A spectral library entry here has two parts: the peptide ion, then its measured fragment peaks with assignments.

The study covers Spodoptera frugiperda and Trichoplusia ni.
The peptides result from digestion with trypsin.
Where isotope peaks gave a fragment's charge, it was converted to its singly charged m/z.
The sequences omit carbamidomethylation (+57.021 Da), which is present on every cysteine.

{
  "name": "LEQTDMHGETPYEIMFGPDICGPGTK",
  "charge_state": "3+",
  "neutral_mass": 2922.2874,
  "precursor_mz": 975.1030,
  "peak_mz": [110.07, 115.09, 120.08, 127.09, 136.08, 147.11, 155.08, 213.09, 215.14, 217.14, 233.13, 243.13, 245.13, 251.12, 256.13, 261.12, 270.11, 279.11, 293.11, 313.15, 336.14, 355.20, 362.17, 371.20, 390.17, 402.24, 441.25, 455.17, 459.26, 491.21, 503.25, 602.26, 619.29, 695.34, 732.37, 814.34, 827.37, 847.40, 855.36, 900.35, 926.44, 944.45, 1001.47, 1041.43, 1098.46, 1119.57, 1124.47, 1142.48, 1148.54, 1161.45, 1195.51, 1271.50, 1274.53, 1279.58, 1289.51, 1374.60, 1384.58, 1402.59, 1418.55, 1485.62, 1503.64, 1513.62, 1531.64, 1644.72],
  "rel_int": [73, 56, 273, 64, 66, 72, 67, 173, 257, 102, 329, 258, 71, 165, 58, 350, 164, 64, 82, 60, 58, 81, 80, 69, 599, 409, 65, 79, 627, 99, 149, 65, 586, 60, 335, 69, 67, 130, 124, 56, 73, 999, 957, 167, 101, 217, 178, 413, 583, 102, 60, 110, 59, 205, 192, 133, 110, 254, 94, 55, 73, 199, 572, 116],
  "ion": ["immonium H", "", "immonium F", "internal-GP-28", "immonium Y", "y_1", "internal-GP", "internal-PD", "a_2", "internal-IM-28", "internal-PY-28", "b_2", "internal-IM", "internal-MF-28", "internal-PGT", "internal-PY", "internal-GPD", "internal-MF", "internal-YE", "internal-GPGT", "internal-MFG", "", "internal-TPY", "b_3", "internal-PYE", "y_4", "y_5-18", "internal-MHGE", "y_5", "internal-ETPY", "internal-PYEI", "y_6-17", "y_6", "", "y_7", "", "a_7", "y_8", "b_7", "", "y_9-18", "y_9", "y_10", "b_9", "", "", "b_10-18", "b_10", "y_11", "", "", "", "", "y_12", "", "a_12", "b_12-18", "b_12", "", "", "a_13", "b_13-18", "b_13", "b_14"]
}
Probability correct: 0.99

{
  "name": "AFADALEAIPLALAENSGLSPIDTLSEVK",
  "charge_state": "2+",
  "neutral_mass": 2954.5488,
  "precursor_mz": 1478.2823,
  "peak_mz": [147.11, 157.13, 183.15, 185.13, 191.12, 211.14, 219.11, 243.14, 246.18, 256.17, 258.11, 282.18, 300.15, 314.17, 326.17, 329.15, 334.14, 361.19, 371.19, 385.21, 405.18, 429.20, 442.23, 462.25, 473.24, 476.21, 482.22, 500.24, 518.26, 544.28, 547.25, 571.27, 587.25, 589.30, 595.35, 603.31, 605.25, 615.31, 629.29, 642.31, 647.30, 660.34, 673.32, 676.29, 676.39, 684.35, 700.33, 718.34, 744.36, 756.38, 762.38, 771.37, 789.37, 791.41, 831.42, 966.51, 1001.55, 1088.58, 1258.70, 1345.72, 1459.75, 1659.83, 2054.12, 2056.07],
  "rel_int": [103, 103, 118, 313, 95, 88, 213, 124, 88, 88, 214, 311, 178, 407, 197, 80, 227, 84, 117, 493, 357, 139, 80, 294, 114, 458, 81, 475, 269, 320, 81, 579, 78, 440, 81, 95, 109, 79, 113, 402, 106, 108, 228, 241, 308, 207, 248, 639, 117, 90, 81, 107, 994, 310, 123, 83, 999, 812, 237, 120, 184, 94, 617, 364],
  "ion": ["y_1", "internal-AL-28", "internal-IP-28", "internal-AL", "a_2", "internal-IP", "b_2", "internal-LE", "y_2", "internal-ALA", "internal-ADA", "internal-AIP", "internal-DAL", "internal-ALE", "internal-PID", "", "internal-FAD", "", "internal-ADAL", "internal-ALEA", "b_4", "", "", "y_4", "", "b_5", "", "", "", "", "", "", "", "b_6", "internal-PLALAE", "", "", "", "", "", "", "", "", "", "y_6", "", "b_7-18", "b_7", "", "", "", "b_8-18", "b_8", "y_7", "", "", "y_9", "y_10", "", "y_13", "y_14", "y_16", "", ""]
}
Probability correct: 0.99

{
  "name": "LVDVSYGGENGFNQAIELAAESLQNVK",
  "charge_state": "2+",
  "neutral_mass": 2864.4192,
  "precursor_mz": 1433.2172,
  "peak_mz": [129.10, 130.09, 136.08, 147.11, 185.16, 186.12, 187.11, 201.12, 213.16, 215.10, 223.11, 242.15, 243.11, 244.09, 246.18, 251.10, 284.12, 296.16, 302.14, 314.17, 328.19, 329.15, 342.18, 343.20, 346.18, 358.14, 360.22, 383.19, 385.21, 397.21, 399.26, 415.16, 415.22, 427.26, 443.23, 445.24, 447.19, 454.23, 470.27, 471.26, 488.28, 496.28, 514.30, 542.30, 560.28, 601.37, 688.40, 714.36, 817.44, 840.32, 888.48, 942.48, 959.52, 1072.60, 1183.63, 1201.64, 1203.66, 1314.73, 1385.77, 1496.79, 1513.82, 1627.87, 1832.96, 2190.08],
  "rel_int": [78, 64, 131, 158, 271, 63, 224, 59, 307, 121, 58, 62, 155, 69, 108, 82, 127, 61, 163, 58, 999, 82, 68, 143, 189, 65, 472, 109, 74, 195, 145, 78, 71, 137, 71, 65, 171, 107, 138, 290, 350, 131, 95, 84, 96, 267, 682, 74, 386, 61, 754, 55, 732, 375, 111, 624, 96, 295, 338, 74, 88, 203, 75, 53],
  "ion": ["y_1-18", "y_1-17", "immonium Y", "y_1", "a_2", "", "internal-VS", "internal-SL", "b_2", "internal-VD", "internal-SY-28", "internal-LQ", "internal-NQ", "internal-EN", "y_2", "internal-SY", "internal-DVS-18", "", "internal-DVS", "internal-VDV", "b_3", "", "internal-QNV", "y_3-17", "", "internal-GGEN", "y_3", "", "internal-ELAA", "", "a_4", "", "", "b_4", "internal-SLQN", "", "", "", "y_4-18", "y_4-17", "y_4", "b_5-18", "", "", "", "y_5", "y_6", "", "y_7", "", "y_8", "y_9-17", "y_9", "y_10", "y_11-18", "y_11", "", "y_12", "y_13", "y_14-17", "y_14", "y_15", "", ""]
}
Probability correct: 0.99